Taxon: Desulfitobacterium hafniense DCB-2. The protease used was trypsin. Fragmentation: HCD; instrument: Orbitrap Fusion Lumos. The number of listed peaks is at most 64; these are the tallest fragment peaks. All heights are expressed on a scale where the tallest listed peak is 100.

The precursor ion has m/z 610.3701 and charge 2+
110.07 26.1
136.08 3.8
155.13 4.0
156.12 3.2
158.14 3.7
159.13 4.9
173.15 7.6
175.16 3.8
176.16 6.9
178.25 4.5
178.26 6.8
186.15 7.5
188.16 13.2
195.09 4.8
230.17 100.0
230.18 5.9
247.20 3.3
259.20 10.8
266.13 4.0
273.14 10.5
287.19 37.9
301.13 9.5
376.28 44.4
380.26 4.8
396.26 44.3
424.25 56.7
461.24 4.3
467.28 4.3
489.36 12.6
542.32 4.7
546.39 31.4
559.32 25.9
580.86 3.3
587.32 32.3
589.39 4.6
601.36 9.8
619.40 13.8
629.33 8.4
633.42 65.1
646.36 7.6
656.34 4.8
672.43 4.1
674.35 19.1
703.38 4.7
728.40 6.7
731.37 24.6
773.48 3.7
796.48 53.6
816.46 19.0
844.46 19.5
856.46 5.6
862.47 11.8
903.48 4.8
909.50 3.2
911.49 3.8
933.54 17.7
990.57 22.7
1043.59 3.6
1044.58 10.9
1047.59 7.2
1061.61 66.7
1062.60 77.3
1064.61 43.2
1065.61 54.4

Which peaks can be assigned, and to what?
intact tag	230.17
y4	633.42
b2	424.25
y5	796.48
y1	376.28
a2	396.26
b1	287.19
b3	587.32
y3	546.39
Imm-H	110.07
a3	559.32
b5	731.37
b6	844.46
b4	674.35
a6	816.46
y6	933.54
y2	489.36
a1	259.20
internal HY-CO	273.14
precursor-H2O^2	601.36
internal HY	301.13
a4	646.36
b4-H2O	656.34
a5	703.38
y6^2	467.28
Imm-Y	136.08

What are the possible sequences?
[TMT6plex]-GHYSGLK[TMT6plex] (confidence 99%)

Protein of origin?
PhoH-like protein (Dhaf_4280, B8FUL5), residues 271 to 277.

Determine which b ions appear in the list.
b1, b2, b3, b4, b5 and b6.